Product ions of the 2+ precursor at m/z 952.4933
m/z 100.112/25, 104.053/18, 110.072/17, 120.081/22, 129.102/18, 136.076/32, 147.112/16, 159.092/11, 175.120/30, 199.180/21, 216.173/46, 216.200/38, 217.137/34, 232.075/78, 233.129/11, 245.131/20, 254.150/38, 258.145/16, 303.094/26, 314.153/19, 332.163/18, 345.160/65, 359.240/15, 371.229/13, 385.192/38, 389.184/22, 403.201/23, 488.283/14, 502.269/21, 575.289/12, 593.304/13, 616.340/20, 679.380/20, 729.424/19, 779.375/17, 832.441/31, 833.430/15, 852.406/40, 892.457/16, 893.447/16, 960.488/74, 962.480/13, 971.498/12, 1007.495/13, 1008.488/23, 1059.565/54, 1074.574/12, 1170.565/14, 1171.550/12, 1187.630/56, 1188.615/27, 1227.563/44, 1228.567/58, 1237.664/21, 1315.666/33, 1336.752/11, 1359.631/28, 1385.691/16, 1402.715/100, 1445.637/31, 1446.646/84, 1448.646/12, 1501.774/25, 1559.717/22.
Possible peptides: {"MLSAVSQQVQCIQEALR": "near certain"}
Modified residues: none
Molecular formula: C79H138N24O26S2
Error: +3.4 ppm
Share of listed intensity explained: 43%
Taxon: Homo sapiens
Neutral mass: 1902.972 Da
Residues the ladder does not order: M1-L2, A15-L16
What each peak is: [(104.05, "Imm-M"), (175.12, "y1"), (217.14, "a2"), (245.13, "b2"), (258.15, "int. SAV"), (314.15, "b3-H2O"), (332.16, "b3"), (345.16, "int. QCI"), (359.24, "y3"), (371.23, "int. LSAV"), (385.19, "b4-H2O"), (403.20, "b4"), (488.28, "y4"), (502.27, "b5"), (616.34, "y5"), (729.42, "y6"), (832.44, "y7"), (960.49, "y8"), (1059.57, "y9"), (1187.63, "y10"), (1315.67, "y11"), (1385.69, "y12-NH3"), (1402.72, "y12"), (1501.77, "y13")]

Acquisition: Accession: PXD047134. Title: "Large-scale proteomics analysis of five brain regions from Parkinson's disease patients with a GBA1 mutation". Source organism: Homo sapiens. The sample: material: brain tissue; clinical group: idiopathic Parkinson's disease. Digestion enzyme: trypsin. Acquisition details: instrument Q Exactive HF, fragmentation HCD.